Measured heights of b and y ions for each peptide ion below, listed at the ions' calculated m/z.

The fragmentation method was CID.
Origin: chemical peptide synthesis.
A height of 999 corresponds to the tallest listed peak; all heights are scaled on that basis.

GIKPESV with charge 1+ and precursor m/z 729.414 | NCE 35
299.208 60 b3
334.161 10 y3
396.261 20 b4
431.214 999 y4
525.303 250 b5
559.309 250 y5
612.335 340 b6

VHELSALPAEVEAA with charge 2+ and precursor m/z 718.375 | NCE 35
290.135 20 y3
366.177 10 b3
389.203 50 y4
479.261 20 b4
518.246 20 y5
524.277 70 b10^2+
566.293 20 b5
573.811 150 b11^2+
589.283 50 y6
637.330 120 b6
638.333 360 b12^2+
668.841 20 y13^2+
673.851 619 b13^2+
686.336 929 y7
750.414 999 b7
799.420 80 y8
847.467 20 b8
870.457 10 y9
918.504 80 b9
957.489 20 y10
1047.547 160 b10
1146.615 190 b11
1275.658 60 b12

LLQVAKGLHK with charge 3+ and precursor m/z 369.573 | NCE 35
147.113 10 y1
199.132 340 y3^2+
227.175 180 b2
291.690 10 y5^2+
327.208 40 y6^2+
355.234 20 b3
376.742 70 y7^2+
440.772 999 y8^2+
454.277 40 y4
480.803 30 b9^2+
497.314 370 y9^2+
525.340 10 b5
653.434 10 b6

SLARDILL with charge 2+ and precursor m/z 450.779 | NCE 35
132.102 100 y1
201.123 120 b2
245.186 220 y2
272.160 10 b3
328.690 60 b6^2+
358.270 10 y3
385.232 480 b7^2+
407.263 20 y7^2+
428.262 170 b4
473.297 10 y4
543.289 30 b5
629.398 40 y5
656.373 450 b6
700.435 320 y6
769.457 999 b7

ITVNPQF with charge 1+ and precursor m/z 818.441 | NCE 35
294.145 40 y2
391.198 999 y3
428.250 80 b4
505.241 230 y4
525.303 50 b5
604.309 80 y5
653.362 220 b6
705.357 30 y6

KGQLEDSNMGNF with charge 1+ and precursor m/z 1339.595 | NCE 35
427.266 30 b4
468.191 30 y4
556.309 160 b5
582.234 10 y5
669.266 50 y6
671.336 759 b6
758.368 110 b7
784.293 60 y7
872.411 240 b8
913.336 60 y8
1003.451 619 b9
1026.420 120 y9
1060.473 260 b10
1154.478 60 y10
1174.516 999 b11
1211.500 240 y11

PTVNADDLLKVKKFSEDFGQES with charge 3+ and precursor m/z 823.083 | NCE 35
298.176 93 b3
363.151 23 y3
412.219 23 b4
483.256 23 b5
567.241 163 y5
583.824 46 b11^2+
598.283 70 b6
647.872 116 b12^2+
651.304 46 y11^2+
682.268 70 y6
700.838 116 y12^2+
711.919 256 b13^2+
713.310 186 b7
764.886 116 y13^2+
785.454 209 b14^2+
811.310 116 y7
877.970 139 y15^2+
893.491 209 b16^2+
898.342 70 y8
935.483 163 y16^2+
939.478 93 b9
951.004 813 b17^2+
992.997 232 y17^2+
1024.539 488 b18^2+
1028.515 372 y18^2+
1045.411 93 y9
1053.049 116 b19^2+
1067.573 139 b10
1085.537 999 y19^2+
1117.079 558 b20^2+
1135.071 837 y20^2+
1166.642 93 b11
1173.506 116 y10
1181.600 46 b21^2+
1294.737 23 b12
1301.601 46 y11

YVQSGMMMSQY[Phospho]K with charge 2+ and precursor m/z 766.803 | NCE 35
263.139 100 b2
390.142 180 y2
391.198 210 b3
434.161 50 y6^2+
478.230 120 b4
499.681 40 y7^2+
518.201 220 y3
528.192 70 y8^2+
535.251 30 b5
571.708 50 y9^2+
605.233 490 y4
635.737 689 y10^2+
666.292 440 b6
685.271 150 y11^2+
736.274 699 y5
797.332 140 b7
867.314 519 y6
928.373 220 b8
998.355 320 y7
1015.405 80 b9
1055.376 569 y8
1142.408 999 y9
1143.463 270 b10
1270.467 70 y10
1369.535 10 y11
1386.493 120 b11

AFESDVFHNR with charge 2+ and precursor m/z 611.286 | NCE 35
219.113 222 b2
289.162 259 y2
336.682 37 y5^2+
348.155 111 b3
426.221 518 y3
437.712 296 y7^2+
502.233 592 y8^2+
550.214 185 b5
573.289 999 y4
575.767 259 y9^2+
649.283 148 b6
672.358 481 y5
787.385 333 y6
796.351 111 b7
874.417 740 y7
933.410 296 b8
1003.459 481 y8
1047.453 74 b9

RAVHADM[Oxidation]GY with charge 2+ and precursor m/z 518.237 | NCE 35
182.081 60 y1
228.146 50 b2
232.640 20 b4^2+
239.103 40 y2
325.672 330 b6^2+
327.214 340 b3
386.138 270 y3
399.190 959 b7^2+
404.668 30 y7^2+
427.701 999 b8^2+
440.187 30 y8^2+
464.273 829 b4
501.165 290 y4
535.310 400 b5
572.202 210 y5
650.337 519 b6
709.261 300 y6
797.372 30 b7
808.329 50 y7
854.394 20 b8
879.367 10 y8

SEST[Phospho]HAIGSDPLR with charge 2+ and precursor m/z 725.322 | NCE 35
217.082 10 b2
288.203 10 y2
379.214 20 y7^2+
385.256 999 y3
475.684 10 b9^2+
483.262 60 y9^2+
500.283 90 y4
533.198 20 b10^2+
573.769 30 y10^2+
581.724 20 b11^2+
587.315 70 y5
617.285 120 y11^2+
622.187 120 b5
638.266 50 b12^2+
644.336 589 y6
681.806 90 y12^2+
693.224 280 b6
757.420 290 y7
806.308 290 b7
828.457 270 y8
863.329 30 b8
950.362 70 b9
965.516 80 y9
1065.388 529 b10
1233.562 10 y11
1275.525 30 b12

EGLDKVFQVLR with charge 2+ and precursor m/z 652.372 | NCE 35
288.203 70 y2
300.155 20 b3
381.237 10 y6^2+
387.271 90 y3
415.182 80 b4
445.285 310 y7^2+
459.240 10 b8^2+
502.798 150 y8^2+
508.774 20 b9^2+
515.330 260 y4
543.277 160 b5
559.340 120 y9^2+
565.316 60 b10^2+
587.851 509 y10^2+
642.346 270 b6
662.398 999 y5
761.467 809 y6
789.414 60 b7
889.562 310 y7
917.473 40 b8
1004.589 140 y8
1016.541 50 b9
1129.625 60 b10

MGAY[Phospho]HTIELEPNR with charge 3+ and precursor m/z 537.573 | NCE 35
175.119 30 y1
189.069 20 b2
260.106 30 b3
289.162 10 y2
314.674 20 y5^2+
371.125 70 b6^2+
379.196 10 y6^2+
386.215 589 y3
427.667 140 b7^2+
435.738 40 y7^2+
486.261 50 y8^2+
492.188 280 b8^2+
503.136 30 b4
515.257 310 y4
548.730 90 b9^2+
554.791 10 y9^2+
613.252 360 b10^2+
628.341 260 y5
640.195 60 b5
661.778 10 b11^2+
676.306 60 y10^2+
711.824 160 y11^2+
718.799 20 b12^2+
740.335 999 y12^2+
741.243 190 b6
757.384 370 y6
854.327 70 b7
870.468 50 y7
983.369 50 b8
1096.453 20 b9